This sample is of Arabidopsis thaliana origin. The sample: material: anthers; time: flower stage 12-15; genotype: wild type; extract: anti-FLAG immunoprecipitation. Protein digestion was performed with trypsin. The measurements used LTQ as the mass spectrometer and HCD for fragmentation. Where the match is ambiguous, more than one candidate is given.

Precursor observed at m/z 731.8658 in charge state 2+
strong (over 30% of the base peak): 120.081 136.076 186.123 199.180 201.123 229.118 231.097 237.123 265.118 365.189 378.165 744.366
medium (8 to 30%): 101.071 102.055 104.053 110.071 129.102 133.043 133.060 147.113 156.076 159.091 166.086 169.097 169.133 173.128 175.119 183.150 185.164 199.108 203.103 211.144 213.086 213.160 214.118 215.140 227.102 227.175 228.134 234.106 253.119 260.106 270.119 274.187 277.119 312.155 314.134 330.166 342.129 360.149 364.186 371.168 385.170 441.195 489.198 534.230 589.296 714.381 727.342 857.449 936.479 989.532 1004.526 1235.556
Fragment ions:
y1 +H	156.076
y2 +N	270.119
y3 +T	371.168
y4 +Y	534.230
y6 +PL	744.366
y7 +L	857.449
y8 +F	1004.526
b2 +VE	229.118
b3 +T	330.166
y6-17	727.342
b3-18	312.155
b4-18	441.195
a2	201.123
int LP-28	183.150
int ET-28	203.103
int LP	211.144
int ET-18	213.086
int ET	231.097
int YT-28	237.123
int YT	265.118
int EF	277.119
int TEF	378.165
int PLYTN	589.296
imm. E	102.055
imm. H	110.071
imm. F	120.081
imm. Y	136.076
Candidate: VETEFLPLYTNH (0.99)
Mods: none; Chemical formula: C68H99N15O21; Precursor mass error: +2.1 ppm; Intensity explained: 58%; Cleavages seen: 9 of 11; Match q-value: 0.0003; Species: Arabidopsis thaliana; Precursor neutral mass: 1461.717 Da; Cleavage: one end was not made by the enzyme